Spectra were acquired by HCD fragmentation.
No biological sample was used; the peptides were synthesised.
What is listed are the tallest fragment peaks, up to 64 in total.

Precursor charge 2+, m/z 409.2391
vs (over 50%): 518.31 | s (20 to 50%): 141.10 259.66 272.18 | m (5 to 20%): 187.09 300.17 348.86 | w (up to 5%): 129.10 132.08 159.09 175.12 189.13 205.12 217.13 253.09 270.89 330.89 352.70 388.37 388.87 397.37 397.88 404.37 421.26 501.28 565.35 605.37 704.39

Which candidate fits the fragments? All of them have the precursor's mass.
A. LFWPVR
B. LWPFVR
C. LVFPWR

Option B. Matched b and y ions by option: 3 for A, 7 for B and 3 for C.

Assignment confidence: fairly high, 90%
Annotated peaks:
175.12: y1
421.26: y3
518.31: y4
259.66: y4^2
704.39: y5
352.70: y5^2
300.17: b2
501.28: y4-NH3
272.18: a2
159.09: W immonium